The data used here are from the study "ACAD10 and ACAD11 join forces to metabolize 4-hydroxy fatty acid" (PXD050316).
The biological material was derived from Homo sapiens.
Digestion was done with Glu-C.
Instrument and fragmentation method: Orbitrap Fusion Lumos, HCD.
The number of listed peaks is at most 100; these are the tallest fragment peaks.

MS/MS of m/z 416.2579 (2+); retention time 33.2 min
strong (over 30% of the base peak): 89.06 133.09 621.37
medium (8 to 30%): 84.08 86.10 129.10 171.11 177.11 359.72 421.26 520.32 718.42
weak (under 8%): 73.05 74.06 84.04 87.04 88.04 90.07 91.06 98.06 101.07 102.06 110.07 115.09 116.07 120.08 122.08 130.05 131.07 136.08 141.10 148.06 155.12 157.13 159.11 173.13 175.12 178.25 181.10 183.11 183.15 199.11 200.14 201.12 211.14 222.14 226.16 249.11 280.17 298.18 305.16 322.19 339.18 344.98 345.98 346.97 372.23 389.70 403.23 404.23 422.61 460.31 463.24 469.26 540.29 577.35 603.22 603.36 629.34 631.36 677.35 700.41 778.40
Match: LPTVVFR - confident, 99%
Precursor error: -0.2 ppm
Share of listed intensity explained: 35%
Cleavages seen: 6 of 6
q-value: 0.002
From protein: Guanine nucleotide-binding protein-like 3 (GNL3, Q9BVP2)
Location: 199-205
Stretches of unproven order: none
Peak identities: 621.37 (y5); 86.10 (immonium L/I); 359.72 (y6^2); 520.32 (y4); 718.42 (y6); 421.26 (y3); 183.15 (a2); 120.08 (immonium F); 175.12 (y1); 322.19 (y2); 211.14 (b2); 305.16 (y2-NH3); 280.17 (internal PTV-H2O); 74.06 (immonium T); 603.36 (y5-H2O); 298.18 (internal PTV); 404.23 (y3-NH3); 700.41 (y6-H2O)